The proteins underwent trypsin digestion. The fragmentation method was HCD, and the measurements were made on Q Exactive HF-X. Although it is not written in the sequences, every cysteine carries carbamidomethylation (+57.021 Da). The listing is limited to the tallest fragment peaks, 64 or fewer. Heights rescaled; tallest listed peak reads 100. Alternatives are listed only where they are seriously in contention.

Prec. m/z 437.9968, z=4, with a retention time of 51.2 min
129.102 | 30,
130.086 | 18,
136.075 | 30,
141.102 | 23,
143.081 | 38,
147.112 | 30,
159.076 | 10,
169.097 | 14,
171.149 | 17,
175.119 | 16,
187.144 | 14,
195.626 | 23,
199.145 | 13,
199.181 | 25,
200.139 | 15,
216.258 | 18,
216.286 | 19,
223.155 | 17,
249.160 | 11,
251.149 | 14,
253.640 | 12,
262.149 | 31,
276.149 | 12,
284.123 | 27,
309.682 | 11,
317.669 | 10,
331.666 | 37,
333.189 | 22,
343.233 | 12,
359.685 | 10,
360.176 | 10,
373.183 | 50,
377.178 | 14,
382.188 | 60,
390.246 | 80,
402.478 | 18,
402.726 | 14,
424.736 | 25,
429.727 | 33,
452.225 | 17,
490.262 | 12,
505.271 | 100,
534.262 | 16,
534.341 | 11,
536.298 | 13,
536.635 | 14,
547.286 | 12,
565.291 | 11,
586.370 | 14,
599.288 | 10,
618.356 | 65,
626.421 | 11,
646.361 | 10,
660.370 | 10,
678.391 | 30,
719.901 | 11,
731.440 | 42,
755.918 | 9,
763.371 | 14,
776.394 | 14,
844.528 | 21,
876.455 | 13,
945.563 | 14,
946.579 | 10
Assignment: AAPADLHQTLLIDSRK
Reliability: 99%
Modifications: none | Chemical formula: C76H129N23O24 | Intensity explained: 42% | Bond coverage: 9 of 15 | Observed mass: 1747.958 Da
What each peak is: 129.10 is y1-18, 130.09 is y1-17, 143.08 is b2, 147.11 is y1, 169.10 is y4^3, 195.63 is y3^2, 284.12 is internal PAD, 309.68 is y5^2, 390.25 is y3, 402.48 is y14^4, 402.73 is y14^4 13C, 505.27 is y4, 536.30 is y14^3, 536.64 is y14^3 13C, 618.36 is y5, 719.90 is y12^2, 731.44 is y6, 844.53 is y7, 945.56 is y8